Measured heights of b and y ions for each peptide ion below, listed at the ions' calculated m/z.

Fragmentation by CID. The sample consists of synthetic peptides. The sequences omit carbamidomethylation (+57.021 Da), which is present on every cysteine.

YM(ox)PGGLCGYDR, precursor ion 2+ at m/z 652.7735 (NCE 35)
productMz 290.146 RelativeIntensity 1 id y2;
productMz 311.106 RelativeIntensity 18 id b2;
productMz 335.634 RelativeIntensity 1 id y5²⁺;
productMz 392.176 RelativeIntensity 1 id y6²⁺;
productMz 408.159 RelativeIntensity 1 id b3;
productMz 449.198 RelativeIntensity 1 id y8²⁺;
productMz 453.209 RelativeIntensity 1 id y3;
productMz 465.180 RelativeIntensity 1 id b4;
productMz 497.724 RelativeIntensity 30 id y9²⁺;
productMz 510.231 RelativeIntensity 1 id y4;
productMz 522.202 RelativeIntensity 1 id b5;
productMz 571.242 RelativeIntensity 2 id y10²⁺;
productMz 635.286 RelativeIntensity 2 id b6;
productMz 670.261 RelativeIntensity 3 id y5;
productMz 783.345 RelativeIntensity 1 id y6;
productMz 795.316 RelativeIntensity 1 id b7;
productMz 840.367 RelativeIntensity 2 id y7;
productMz 852.338 RelativeIntensity 1 id b8;
productMz 897.388 RelativeIntensity 1 id y8;
productMz 994.441 RelativeIntensity 100 id y9;
productMz 1015.401 RelativeIntensity 1 id b9;
productMz 1130.428 RelativeIntensity 1 id b10;
productMz 1141.476 RelativeIntensity 1 id y10

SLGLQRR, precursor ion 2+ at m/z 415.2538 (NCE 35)
productMz 175.119 RelativeIntensity 80 id y1;
productMz 201.123 RelativeIntensity 74 id b2;
productMz 258.145 RelativeIntensity 61 id b3;
productMz 286.685 RelativeIntensity 24 id y4²⁺;
productMz 315.196 RelativeIntensity 92 id y5²⁺;
productMz 328.198 RelativeIntensity 4 id b6²⁺;
productMz 331.220 RelativeIntensity 13 id y2;
productMz 371.229 RelativeIntensity 21 id b4;
productMz 371.738 RelativeIntensity 45 id y6²⁺;
productMz 459.279 RelativeIntensity 27 id y3;
productMz 499.287 RelativeIntensity 5 id b5;
productMz 572.363 RelativeIntensity 9 id y4;
productMz 629.384 RelativeIntensity 51 id y5;
productMz 655.389 RelativeIntensity 100 id b6;
productMz 742.468 RelativeIntensity 1 id y6

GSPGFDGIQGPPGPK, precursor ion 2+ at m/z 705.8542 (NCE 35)
productMz 242.114 RelativeIntensity 1 id b3;
productMz 244.166 RelativeIntensity 1 id y2;
productMz 299.135 RelativeIntensity 1 id b4;
productMz 301.187 RelativeIntensity 1 id y3;
productMz 397.232 RelativeIntensity 1 id y8²⁺;
productMz 398.240 RelativeIntensity 1 id y4;
productMz 446.203 RelativeIntensity 2 id b5;
productMz 483.256 RelativeIntensity 1 id y10²⁺;
productMz 495.293 RelativeIntensity 7 id y5;
productMz 552.314 RelativeIntensity 11 id y6;
productMz 556.790 RelativeIntensity 1 id y11²⁺;
productMz 561.230 RelativeIntensity 1 id b6;
productMz 585.301 RelativeIntensity 1 id y12²⁺;
productMz 618.252 RelativeIntensity 1 id b7;
productMz 633.828 RelativeIntensity 100 id y13²⁺;
productMz 677.344 RelativeIntensity 1 id y14²⁺;
productMz 680.373 RelativeIntensity 8 id y7;
productMz 731.336 RelativeIntensity 2 id b8;
productMz 793.457 RelativeIntensity 1 id y8;
productMz 850.478 RelativeIntensity 9 id y9;
productMz 859.394 RelativeIntensity 5 id b9;
productMz 916.416 RelativeIntensity 4 id b10;
productMz 965.505 RelativeIntensity 7 id y10;
productMz 1013.469 RelativeIntensity 1 id b11;
productMz 1110.521 RelativeIntensity 1 id b12;
productMz 1112.573 RelativeIntensity 1 id y11;
productMz 1167.543 RelativeIntensity 1 id b13;
productMz 1169.595 RelativeIntensity 1 id y12;
productMz 1264.596 RelativeIntensity 1 id b14;
productMz 1266.648 RelativeIntensity 1 id y13

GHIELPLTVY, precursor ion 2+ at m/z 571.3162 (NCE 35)
productMz 182.081 RelativeIntensity 11 id y1;
productMz 195.088 RelativeIntensity 1 id b2;
productMz 281.150 RelativeIntensity 25 id y2;
productMz 308.172 RelativeIntensity 1 id b3;
productMz 324.179 RelativeIntensity 1 id b6²⁺;
productMz 380.721 RelativeIntensity 1 id b7²⁺;
productMz 382.197 RelativeIntensity 8 id y3;
productMz 431.245 RelativeIntensity 13 id b8²⁺;
productMz 437.214 RelativeIntensity 3 id b4;
productMz 480.779 RelativeIntensity 100 id b9²⁺;
productMz 495.281 RelativeIntensity 1 id y4;
productMz 550.298 RelativeIntensity 33 id b5;
productMz 592.334 RelativeIntensity 27 id y5;
productMz 647.351 RelativeIntensity 1 id b6;
productMz 705.418 RelativeIntensity 3 id y6;
productMz 760.435 RelativeIntensity 19 id b7;
productMz 834.461 RelativeIntensity 1 id y7;
productMz 861.483 RelativeIntensity 49 id b8;
productMz 947.545 RelativeIntensity 1 id y8;
productMz 960.551 RelativeIntensity 28 id b9;
productMz 1084.604 RelativeIntensity 1 id y9

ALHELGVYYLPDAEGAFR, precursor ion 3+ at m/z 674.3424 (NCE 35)
productMz 197.116 RelativeIntensity 1 id y3²⁺;
productMz 226.119 RelativeIntensity 1 id b4²⁺;
productMz 290.148 RelativeIntensity 1 id y5²⁺;
productMz 311.171 RelativeIntensity 1 id b6²⁺;
productMz 322.187 RelativeIntensity 2 id y2;
productMz 360.706 RelativeIntensity 1 id b7²⁺;
productMz 383.180 RelativeIntensity 1 id y7²⁺;
productMz 393.224 RelativeIntensity 1 id y3;
productMz 431.706 RelativeIntensity 40 id y8²⁺;
productMz 442.237 RelativeIntensity 1 id b8²⁺;
productMz 450.246 RelativeIntensity 8 id y4;
productMz 451.230 RelativeIntensity 2 id b4;
productMz 488.248 RelativeIntensity 11 id y9²⁺;
productMz 523.769 RelativeIntensity 19 id b9²⁺;
productMz 564.314 RelativeIntensity 1 id b5;
productMz 569.780 RelativeIntensity 3 id y10²⁺;
productMz 579.289 RelativeIntensity 5 id y5;
productMz 580.311 RelativeIntensity 34 id b10²⁺;
productMz 621.336 RelativeIntensity 2 id b6;
productMz 628.837 RelativeIntensity 2 id b11²⁺;
productMz 650.326 RelativeIntensity 6 id y6;
productMz 651.312 RelativeIntensity 8 id y11²⁺;
productMz 686.351 RelativeIntensity 1 id b12²⁺;
productMz 700.846 RelativeIntensity 1 id y12²⁺;
productMz 720.404 RelativeIntensity 5 id b7;
productMz 721.869 RelativeIntensity 3 id b13²⁺;
productMz 729.357 RelativeIntensity 1 id y13²⁺;
productMz 765.353 RelativeIntensity 5 id y7;
productMz 785.899 RelativeIntensity 1 id y14²⁺;
productMz 786.391 RelativeIntensity 8 id b14²⁺;
productMz 814.901 RelativeIntensity 2 id b15²⁺;
productMz 850.420 RelativeIntensity 5 id y15²⁺;
productMz 862.405 RelativeIntensity 100 id y8;
productMz 883.467 RelativeIntensity 6 id b8;
productMz 923.954 RelativeIntensity 2 id b17²⁺;
productMz 975.489 RelativeIntensity 5 id y9;
productMz 975.491 RelativeIntensity 5 id y17²⁺;
productMz 1046.531 RelativeIntensity 19 id b9;
productMz 1138.553 RelativeIntensity 1 id y10;
productMz 1159.615 RelativeIntensity 18 id b10;
productMz 1256.667 RelativeIntensity 1 id b11;
productMz 1301.616 RelativeIntensity 1 id y11

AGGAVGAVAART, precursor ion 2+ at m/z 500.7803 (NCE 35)
productMz 186.087 RelativeIntensity 2 id b3;
productMz 257.124 RelativeIntensity 10 id b4;
productMz 276.167 RelativeIntensity 7 id y2;
productMz 347.204 RelativeIntensity 14 id y3;
productMz 356.193 RelativeIntensity 26 id b5;
productMz 372.722 RelativeIntensity 1 id y8²⁺;
productMz 408.240 RelativeIntensity 1 id y9²⁺;
productMz 413.214 RelativeIntensity 5 id b6;
productMz 418.241 RelativeIntensity 21 id y4;
productMz 436.751 RelativeIntensity 1 id y10²⁺;
productMz 441.251 RelativeIntensity 100 id b11²⁺;
productMz 465.262 RelativeIntensity 1 id y11²⁺;
productMz 484.251 RelativeIntensity 10 id b7;
productMz 517.309 RelativeIntensity 15 id y5;
productMz 583.320 RelativeIntensity 15 id b8;
productMz 588.346 RelativeIntensity 8 id y6;
productMz 645.368 RelativeIntensity 54 id y7;
productMz 654.357 RelativeIntensity 11 id b9;
productMz 725.394 RelativeIntensity 7 id b10;
productMz 744.436 RelativeIntensity 13 id y8;
productMz 815.473 RelativeIntensity 1 id y9;
productMz 872.495 RelativeIntensity 1 id y10;
productMz 881.495 RelativeIntensity 3 id b11;
productMz 929.516 RelativeIntensity 1 id y11

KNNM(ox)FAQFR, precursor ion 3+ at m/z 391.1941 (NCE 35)
productMz 122.076 RelativeIntensity 1 id b2²⁺;
productMz 161.597 RelativeIntensity 1 id y2²⁺;
productMz 175.119 RelativeIntensity 5 id y1;
productMz 179.098 RelativeIntensity 1 id b3²⁺;
productMz 225.627 RelativeIntensity 6 id y3²⁺;
productMz 243.145 RelativeIntensity 2 id b2;
productMz 252.615 RelativeIntensity 9 id b4²⁺;
productMz 261.145 RelativeIntensity 8 id y4²⁺;
productMz 322.187 RelativeIntensity 17 id y2;
productMz 326.150 RelativeIntensity 27 id b5²⁺;
productMz 334.679 RelativeIntensity 13 id y5²⁺;
productMz 357.188 RelativeIntensity 4 id b3;
productMz 361.668 RelativeIntensity 93 id b6²⁺;
productMz 408.197 RelativeIntensity 4 id y6²⁺;
productMz 425.697 RelativeIntensity 13 id b7²⁺;
productMz 450.246 RelativeIntensity 100 id y3;
productMz 465.219 RelativeIntensity 2 id y7²⁺;
productMz 499.232 RelativeIntensity 2 id b8²⁺;
productMz 504.223 RelativeIntensity 22 id b4;
productMz 521.283 RelativeIntensity 27 id y4;
productMz 522.240 RelativeIntensity 9 id y8²⁺;
productMz 651.292 RelativeIntensity 16 id b5;
productMz 668.352 RelativeIntensity 5 id y5;
productMz 722.329 RelativeIntensity 3 id b6;
productMz 815.387 RelativeIntensity 1 id y6;
productMz 850.388 RelativeIntensity 1 id b7